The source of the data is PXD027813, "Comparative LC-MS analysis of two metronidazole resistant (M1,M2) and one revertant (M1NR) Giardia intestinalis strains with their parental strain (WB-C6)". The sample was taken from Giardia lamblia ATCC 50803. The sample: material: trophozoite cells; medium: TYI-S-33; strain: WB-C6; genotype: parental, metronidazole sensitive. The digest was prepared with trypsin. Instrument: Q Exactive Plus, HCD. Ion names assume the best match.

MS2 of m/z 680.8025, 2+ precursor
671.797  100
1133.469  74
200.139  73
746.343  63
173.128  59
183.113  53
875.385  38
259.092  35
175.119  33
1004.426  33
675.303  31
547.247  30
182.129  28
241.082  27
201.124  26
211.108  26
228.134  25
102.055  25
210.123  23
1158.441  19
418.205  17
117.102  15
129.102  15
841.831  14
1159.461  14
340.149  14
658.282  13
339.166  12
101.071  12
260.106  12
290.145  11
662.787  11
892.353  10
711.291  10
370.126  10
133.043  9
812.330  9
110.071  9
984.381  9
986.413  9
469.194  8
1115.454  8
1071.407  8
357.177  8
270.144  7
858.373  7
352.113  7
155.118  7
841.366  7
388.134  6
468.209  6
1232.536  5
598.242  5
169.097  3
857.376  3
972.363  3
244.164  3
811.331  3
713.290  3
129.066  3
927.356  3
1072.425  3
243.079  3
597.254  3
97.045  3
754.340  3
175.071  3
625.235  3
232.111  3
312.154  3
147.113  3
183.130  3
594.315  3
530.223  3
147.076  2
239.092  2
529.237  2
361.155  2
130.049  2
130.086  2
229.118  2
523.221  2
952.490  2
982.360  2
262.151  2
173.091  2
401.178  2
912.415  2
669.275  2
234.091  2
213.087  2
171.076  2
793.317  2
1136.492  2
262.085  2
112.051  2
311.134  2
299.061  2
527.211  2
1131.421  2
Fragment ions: y1 +R = 175.119; y2 +D = 290.145; y3 +Q = 418.205; y4 +E = 547.247; y5 +Q = 675.303; y6 +A = 746.343; y7 +E = 875.385; y8 +E = 1004.426; y9 +E = 1133.469; y10 +V = 1232.536; b2 +QV = 228.134; b3 +E = 357.177; y3-NH3 = 401.178; y4-H2O = 529.237; y4-NH3 = 530.223; y5-NH3 = 658.282; y7-H2O = 857.376; y8-H2O = 986.413; y9-H2O = 1115.454; b2-H2O = 210.123; b2-NH3 = 211.108; b3-H2O = 339.166; b3-NH3 = 340.149; b4-H2O = 468.209; b4-NH3 = 469.194; b5-H2O = 597.254; b5-NH3 = 598.242; b6-NH3 = 669.275; a1 = 101.071; a2 = 200.139; prec-H2O^2 = 671.797; int(VE-CO) = 201.124; int(VE) = 229.118; int(EE-H2O) = 241.082; int(EE) = 259.092; int(EEE-H2O) = 370.126; int(EEE) = 388.134; imm E = 102.055
Leading candidate: QVEEEAQEQDR, probability 99%
Molecular formula: C53H85N17O25
Calculated monoisotopic mass: 1359.5903 Da
Error: +0.1 ppm
Protein match: Uncharacterized protein (GL50803_00102728, A8B397)
Protein positions: 574-584
Protein's organism: Giardia intestinalis
Precursor neutral mass: 1359.590 Da
Residues the ladder does not order: none